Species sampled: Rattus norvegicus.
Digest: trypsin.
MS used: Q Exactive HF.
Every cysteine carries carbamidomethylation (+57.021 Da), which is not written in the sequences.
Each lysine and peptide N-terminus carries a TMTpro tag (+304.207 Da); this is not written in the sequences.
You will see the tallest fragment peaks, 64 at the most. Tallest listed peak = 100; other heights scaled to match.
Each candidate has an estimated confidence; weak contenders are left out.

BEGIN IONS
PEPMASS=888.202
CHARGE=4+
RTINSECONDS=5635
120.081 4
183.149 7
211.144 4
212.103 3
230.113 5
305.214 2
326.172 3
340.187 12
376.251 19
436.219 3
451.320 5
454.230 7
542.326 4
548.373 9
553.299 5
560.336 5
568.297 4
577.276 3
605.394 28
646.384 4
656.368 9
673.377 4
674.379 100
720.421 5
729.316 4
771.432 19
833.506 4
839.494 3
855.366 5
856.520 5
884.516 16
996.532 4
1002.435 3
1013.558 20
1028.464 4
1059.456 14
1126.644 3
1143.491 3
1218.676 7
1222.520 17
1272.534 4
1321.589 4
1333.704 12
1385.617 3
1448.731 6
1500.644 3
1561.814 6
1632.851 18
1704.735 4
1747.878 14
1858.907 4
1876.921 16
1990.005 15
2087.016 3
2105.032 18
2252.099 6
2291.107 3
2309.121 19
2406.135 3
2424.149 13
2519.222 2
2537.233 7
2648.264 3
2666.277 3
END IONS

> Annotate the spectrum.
[(120.08, "Imm-F"), (183.15, "int(PL-CO)"), (211.14, "int(PL)"), (212.10, "int(NP)"), (305.21, "tag ion"), (340.19, "int(PLE)"), (376.25, "b(1)"), (451.32, "y(1)"), (454.23, "int(NPLE)"), (542.33, "b(3)-H2O"), (548.37, "y(2)"), (560.34, "b(3)"), (568.30, "int(PLELD)"), (605.39, "y(3)"), (646.38, "a(4)"), (656.37, "b(4)-H2O"), (674.38, "b(4)"), (720.42, "y(4)"), (771.43, "b(5)"), (833.51, "y(5)"), (856.52, "a(6)"), (884.52, "b(6)"), (996.53, "b(7)-NH3"), (1013.56, "b(7)"), (1126.64, "b(8)"), (1218.68, "y(8)"), (1333.70, "y(9)"), (1448.73, "y(10)"), (1561.81, "y(11)"), (1632.85, "y(12)"), (1747.88, "y(13)"), (1858.91, "y(14)-H2O"), (1876.92, "y(14)"), (1990.01, "y(15)"), (2087.02, "y(16)-H2O"), (2105.03, "y(16)"), (2252.10, "y(17)"), (2291.11, "y(18)-H2O"), (2309.12, "y(18)"), (2406.14, "y(19)-H2O"), (2424.15, "y(19)"), (2519.22, "y(20)-H2O"), (2537.23, "y(20)"), (2648.26, "y(21)-H2O"), (2666.28, "y(21)")]

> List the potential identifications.
1) APSNPLELDGFDLEDALDDRNDLDGPK [0.99]

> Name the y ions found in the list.
y1, y2, y3, y4, y5, y8, y9, y10, y11, y12, y13, y14, y15, y16, y17, y18, y19, y20 and y21.

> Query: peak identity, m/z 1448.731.
That's y(10) at m/z 1448.731, in other words the last 10 residues (DDRNDLDGPK), charge 1+.